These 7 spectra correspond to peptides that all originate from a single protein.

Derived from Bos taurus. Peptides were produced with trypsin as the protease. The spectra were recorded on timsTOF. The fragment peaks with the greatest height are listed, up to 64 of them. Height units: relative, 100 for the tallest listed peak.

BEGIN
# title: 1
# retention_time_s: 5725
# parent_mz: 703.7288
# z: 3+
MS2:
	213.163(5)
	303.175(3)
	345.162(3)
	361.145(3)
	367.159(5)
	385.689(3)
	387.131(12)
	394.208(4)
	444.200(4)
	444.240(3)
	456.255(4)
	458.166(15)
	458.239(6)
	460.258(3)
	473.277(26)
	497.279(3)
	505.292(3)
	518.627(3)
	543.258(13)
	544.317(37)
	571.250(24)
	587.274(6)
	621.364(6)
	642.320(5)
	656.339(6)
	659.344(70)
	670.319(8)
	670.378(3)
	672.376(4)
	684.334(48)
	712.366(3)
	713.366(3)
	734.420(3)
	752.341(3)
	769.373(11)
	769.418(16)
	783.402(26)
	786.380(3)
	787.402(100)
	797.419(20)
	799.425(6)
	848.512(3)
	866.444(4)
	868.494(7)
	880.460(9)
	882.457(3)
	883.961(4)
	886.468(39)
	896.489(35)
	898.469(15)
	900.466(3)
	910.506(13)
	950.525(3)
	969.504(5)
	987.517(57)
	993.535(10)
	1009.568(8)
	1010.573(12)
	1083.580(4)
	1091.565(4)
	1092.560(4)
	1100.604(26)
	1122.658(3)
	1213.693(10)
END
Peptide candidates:
1. VLLPEC[+57.0215]ALLLTVQDAGLQR: very high, 99%
Fragment assignments: b2 at 213.163, y2 at 303.175, y7-17(2+) at 385.689, int PEC[+57.0215] at 387.131, y7(2+) at 394.208, y4-17 at 456.255, int PEC[+57.0215]A at 458.166, int C[+57.0215]ALL at 458.239, y4 at 473.277, y5 at 544.317, int PEC[+57.0215]AL at 571.250, y6-17 at 642.320, y6 at 659.344, int PEC[+57.0215]ALL at 684.334, b6 at 712.366, b7 at 783.402, y7 at 787.402, a8 at 868.494, y16-17(2+) at 883.961, y8 at 886.468, b8 at 896.489, y9-18 at 969.504, y9 at 987.517, b9 at 1009.568, y10-17 at 1083.580, y10 at 1100.604, b10 at 1122.658, y11 at 1213.693

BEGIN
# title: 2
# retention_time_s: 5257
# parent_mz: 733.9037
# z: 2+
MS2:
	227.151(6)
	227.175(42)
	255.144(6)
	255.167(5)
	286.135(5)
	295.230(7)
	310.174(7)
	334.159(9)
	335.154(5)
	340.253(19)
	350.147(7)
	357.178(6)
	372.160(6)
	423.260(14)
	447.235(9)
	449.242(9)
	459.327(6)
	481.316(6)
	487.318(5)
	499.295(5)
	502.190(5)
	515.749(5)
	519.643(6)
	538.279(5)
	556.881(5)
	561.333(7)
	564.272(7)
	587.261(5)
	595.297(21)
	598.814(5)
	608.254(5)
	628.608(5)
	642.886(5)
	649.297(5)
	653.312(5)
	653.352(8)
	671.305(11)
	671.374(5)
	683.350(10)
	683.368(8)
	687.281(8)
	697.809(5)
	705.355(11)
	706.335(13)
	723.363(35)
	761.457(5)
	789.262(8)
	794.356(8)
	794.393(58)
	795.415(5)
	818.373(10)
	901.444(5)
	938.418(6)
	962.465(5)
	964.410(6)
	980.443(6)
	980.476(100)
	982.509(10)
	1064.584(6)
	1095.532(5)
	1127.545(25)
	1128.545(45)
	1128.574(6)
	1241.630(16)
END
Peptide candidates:
1. LLLFWAQGDLYK: very high, 99%
Fragment assignments: b2 at 227.175, int GDL at 286.135, y2 at 310.174, b3 at 340.253, y3 at 423.260, int LFW at 447.235, a4 at 459.327, b4 at 487.318, y4 at 538.279, y9(2+) at 564.272, y5 at 595.297, y6-18 at 705.355, y6-17 at 706.335, y6 at 723.363, y7 at 794.393, y8-18 at 962.465, y8 at 980.476, y9 at 1127.545

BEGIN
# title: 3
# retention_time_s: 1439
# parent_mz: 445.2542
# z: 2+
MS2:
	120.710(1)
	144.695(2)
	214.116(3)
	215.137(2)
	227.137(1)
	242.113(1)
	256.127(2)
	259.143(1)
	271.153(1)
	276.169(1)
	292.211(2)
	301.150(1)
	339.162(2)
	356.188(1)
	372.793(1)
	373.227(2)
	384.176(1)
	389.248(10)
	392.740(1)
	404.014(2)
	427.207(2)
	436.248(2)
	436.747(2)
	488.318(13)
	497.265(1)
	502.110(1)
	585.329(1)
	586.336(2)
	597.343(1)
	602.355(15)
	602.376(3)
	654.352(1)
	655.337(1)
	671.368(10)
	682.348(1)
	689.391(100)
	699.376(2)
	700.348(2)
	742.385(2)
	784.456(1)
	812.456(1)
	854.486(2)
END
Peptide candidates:
1. SLSNVITR: very high, 99%
Fragment assignments: int NV at 214.116, int IT at 215.137, y2-17 at 259.143, y2 at 276.169, int SNV at 301.150, y3 at 389.248, y7-18(2+) at 392.740, precursor-18(2+) at 436.248, precursor-17(2+) at 436.747, y4 at 488.318, y5-17 at 585.329, y5 at 602.355, y6 at 689.391, y7-18 at 784.456

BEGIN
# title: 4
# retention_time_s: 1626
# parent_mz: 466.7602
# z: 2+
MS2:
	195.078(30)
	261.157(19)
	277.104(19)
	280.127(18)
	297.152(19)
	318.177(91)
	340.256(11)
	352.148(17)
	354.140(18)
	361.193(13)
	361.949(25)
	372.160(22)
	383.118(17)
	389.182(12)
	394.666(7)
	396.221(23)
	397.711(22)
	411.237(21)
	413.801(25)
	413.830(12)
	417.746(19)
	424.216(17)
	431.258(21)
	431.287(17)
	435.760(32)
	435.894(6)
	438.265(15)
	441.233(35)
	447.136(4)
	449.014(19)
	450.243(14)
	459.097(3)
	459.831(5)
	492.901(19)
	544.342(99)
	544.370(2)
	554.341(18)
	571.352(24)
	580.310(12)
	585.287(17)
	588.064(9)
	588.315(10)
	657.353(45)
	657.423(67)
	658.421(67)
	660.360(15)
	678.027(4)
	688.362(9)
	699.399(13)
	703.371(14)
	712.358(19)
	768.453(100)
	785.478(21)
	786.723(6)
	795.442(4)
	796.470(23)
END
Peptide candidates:
1. M[+15.9949]QLLLGGGK: very high, 99%
Fragment assignments: y3 at 261.157, y4 at 318.177, int LLL at 340.256, a3 at 361.193, b3-17 at 372.160, b3 at 389.182, y5 at 431.258, b4-64 at 438.265, y6 at 544.342, y7 at 657.423, b7-17 at 712.358, y8-17 at 768.453, y8 at 785.478

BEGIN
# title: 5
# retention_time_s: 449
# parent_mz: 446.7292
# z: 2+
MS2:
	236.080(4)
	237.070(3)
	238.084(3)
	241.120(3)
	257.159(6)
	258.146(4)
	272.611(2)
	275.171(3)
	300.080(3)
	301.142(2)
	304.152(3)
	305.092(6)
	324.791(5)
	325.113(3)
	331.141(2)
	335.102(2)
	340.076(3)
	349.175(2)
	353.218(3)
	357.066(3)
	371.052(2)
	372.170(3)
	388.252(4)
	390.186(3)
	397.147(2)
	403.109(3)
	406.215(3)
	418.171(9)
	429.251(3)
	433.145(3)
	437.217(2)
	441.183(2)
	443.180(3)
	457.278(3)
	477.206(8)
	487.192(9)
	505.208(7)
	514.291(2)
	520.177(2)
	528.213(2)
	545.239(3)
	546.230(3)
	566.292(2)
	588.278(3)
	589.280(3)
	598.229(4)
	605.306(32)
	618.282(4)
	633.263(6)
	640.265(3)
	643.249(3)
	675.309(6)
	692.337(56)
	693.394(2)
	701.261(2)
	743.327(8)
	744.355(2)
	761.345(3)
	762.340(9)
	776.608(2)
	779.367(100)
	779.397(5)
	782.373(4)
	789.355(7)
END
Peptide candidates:
1. LSSC[+57.0215]GLQK: very high, 99%
Fragment assignments: y2-18 at 257.159, y2-17 at 258.146, y2 at 275.171, int SC[+57.0215]G at 305.092, int C[+57.0215]GL at 331.141, int SSC[+57.0215] at 335.102, y3 at 388.252, y7(2+) at 390.186, int SC[+57.0215]GL at 418.171, b5-18 at 487.192, b5 at 505.208, y5-17 at 588.278, y5 at 605.306, b6 at 618.282, y6-17 at 675.309, y6 at 692.337, y7-17 at 762.340, y7 at 779.367

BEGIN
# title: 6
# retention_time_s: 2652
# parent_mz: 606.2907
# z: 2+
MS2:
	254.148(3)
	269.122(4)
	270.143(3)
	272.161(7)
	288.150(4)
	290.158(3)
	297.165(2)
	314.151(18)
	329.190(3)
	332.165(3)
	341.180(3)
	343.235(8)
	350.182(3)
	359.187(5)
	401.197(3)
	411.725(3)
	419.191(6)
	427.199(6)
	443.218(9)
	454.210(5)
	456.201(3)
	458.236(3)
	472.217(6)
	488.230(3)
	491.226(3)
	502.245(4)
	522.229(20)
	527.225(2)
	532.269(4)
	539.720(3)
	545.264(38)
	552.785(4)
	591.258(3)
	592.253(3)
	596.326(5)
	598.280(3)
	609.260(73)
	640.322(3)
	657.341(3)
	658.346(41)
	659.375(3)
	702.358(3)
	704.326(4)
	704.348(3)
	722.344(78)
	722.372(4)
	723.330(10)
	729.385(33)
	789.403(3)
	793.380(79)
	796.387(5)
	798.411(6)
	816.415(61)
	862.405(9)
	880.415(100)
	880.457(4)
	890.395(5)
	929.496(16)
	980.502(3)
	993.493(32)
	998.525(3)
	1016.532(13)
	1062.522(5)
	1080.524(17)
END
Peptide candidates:
1. MSLSALSEM[+15.9949]AR: very high, 99%
Fragment assignments: b3-18 at 314.151, y3-64 at 329.190, int SLSA at 359.187, int ALSE at 401.197, b4 at 419.191, b5-18 at 472.217, y4 at 522.229, y5-64 at 545.264, y5 at 609.260, y6-64 at 658.346, y6-18 at 704.326, y6 at 722.344, y7-64 at 729.385, y7 at 793.380, y8-64 at 816.415, y8-18 at 862.405, y8 at 880.415, y9-64 at 929.496, y9 at 993.493, y10-64 at 1016.532, y10-18 at 1062.522, y10 at 1080.524

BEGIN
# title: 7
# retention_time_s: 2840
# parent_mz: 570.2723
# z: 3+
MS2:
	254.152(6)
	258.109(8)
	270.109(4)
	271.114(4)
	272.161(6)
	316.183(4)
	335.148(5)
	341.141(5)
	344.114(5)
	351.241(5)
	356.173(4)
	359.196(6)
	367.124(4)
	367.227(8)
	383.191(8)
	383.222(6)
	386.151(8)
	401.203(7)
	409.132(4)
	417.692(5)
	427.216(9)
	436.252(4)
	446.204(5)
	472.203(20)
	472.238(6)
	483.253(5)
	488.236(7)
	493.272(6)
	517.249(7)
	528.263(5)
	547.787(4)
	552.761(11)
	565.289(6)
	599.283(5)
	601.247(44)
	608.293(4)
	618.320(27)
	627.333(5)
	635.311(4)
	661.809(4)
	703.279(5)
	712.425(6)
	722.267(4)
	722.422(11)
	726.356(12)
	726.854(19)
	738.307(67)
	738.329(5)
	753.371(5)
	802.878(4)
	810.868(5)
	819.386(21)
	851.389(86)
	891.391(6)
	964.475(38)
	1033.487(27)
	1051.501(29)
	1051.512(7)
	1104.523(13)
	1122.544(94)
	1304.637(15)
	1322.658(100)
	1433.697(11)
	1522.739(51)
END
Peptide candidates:
1. ADAESLASLLHEHC[+57.0215]R: very high, 99%
Fragment assignments: b3 at 258.109, int SLA at 272.161, y2 at 335.148, int AESL at 401.203, y3 at 472.203, int LLHE at 493.272, y8-18(2+) at 517.249, y4 at 601.247, y10(2+) at 618.320, y12(2+) at 726.356, y12(2+) isotope at 726.854, y5 at 738.307, y14-17(2+) at 810.868, y14(2+) at 819.386, y6 at 851.389, y7 at 964.475, y8-18 at 1033.487, y8 at 1051.512, y9-18 at 1104.523, y9 at 1122.544, y11-18 at 1304.637, y11 at 1322.658, y12-18 at 1433.697, y13 at 1522.739

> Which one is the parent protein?
NACHT, LRR and PYD domains-containing protein 5 (NLRP5, Q647I9).

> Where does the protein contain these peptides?
ADAESLASLLHEHCR (53-67), MSLSALSEMAR (82-92), LLLFWAQGDLYK (199-210), VLLPECALLLTVQDAGLQR (299-317), MQLLLGGGK (339-347), LSSCGLQK (876-883), SLSNVITR (955-962).

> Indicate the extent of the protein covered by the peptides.
7% (82 of 1098 residues).